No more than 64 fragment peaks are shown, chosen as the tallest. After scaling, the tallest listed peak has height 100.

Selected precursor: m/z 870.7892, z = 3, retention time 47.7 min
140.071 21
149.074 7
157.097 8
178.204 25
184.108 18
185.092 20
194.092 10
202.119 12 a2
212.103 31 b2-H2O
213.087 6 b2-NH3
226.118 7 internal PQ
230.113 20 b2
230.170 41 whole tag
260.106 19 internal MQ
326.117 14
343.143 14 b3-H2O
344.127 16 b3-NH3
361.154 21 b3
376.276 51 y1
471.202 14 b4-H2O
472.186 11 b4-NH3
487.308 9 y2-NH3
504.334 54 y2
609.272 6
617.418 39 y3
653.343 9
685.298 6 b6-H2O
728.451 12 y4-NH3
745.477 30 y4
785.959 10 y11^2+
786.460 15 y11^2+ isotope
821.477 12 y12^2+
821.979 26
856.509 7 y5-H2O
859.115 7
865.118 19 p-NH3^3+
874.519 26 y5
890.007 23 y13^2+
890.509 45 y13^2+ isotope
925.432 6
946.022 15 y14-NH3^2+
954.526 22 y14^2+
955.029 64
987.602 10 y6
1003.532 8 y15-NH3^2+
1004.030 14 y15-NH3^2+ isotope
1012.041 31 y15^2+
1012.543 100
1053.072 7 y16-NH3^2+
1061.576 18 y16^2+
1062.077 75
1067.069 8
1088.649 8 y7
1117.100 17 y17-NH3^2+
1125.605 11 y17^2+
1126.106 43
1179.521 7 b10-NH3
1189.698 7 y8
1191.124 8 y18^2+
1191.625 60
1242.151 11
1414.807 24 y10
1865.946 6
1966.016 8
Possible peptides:
1. QTMQVDEHARPQTTLEQLQK(tmt) (99%)
Modifications: a TMT 6/10/11-plex tag on K20 | Formula: C107[13C]4H185N32[15N]O37S | Matched intensity: 59% | Protein: 3-ketoacyl-CoA thiolase, mitochondrial (Acaa2, Q8BWT1) | Taxon: Mus musculus | Order not fixed by the main ion series: Q1-T2, P11-Q12

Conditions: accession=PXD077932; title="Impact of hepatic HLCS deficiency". Source organism: Mus musculus. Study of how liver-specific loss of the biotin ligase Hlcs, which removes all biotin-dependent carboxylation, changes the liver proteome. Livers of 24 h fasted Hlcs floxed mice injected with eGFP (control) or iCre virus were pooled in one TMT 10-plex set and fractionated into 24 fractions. Sample details: run type: fraction series; material: liver; genotype: Hlcs floxed; time: 24 h fasted; tmt mix: eGFP-injected control and iCre-injected Hlcs liver knockout; fraction: 20. The protease here was trypsin. Acquisition: HCD on Orbitrap Fusion Lumos.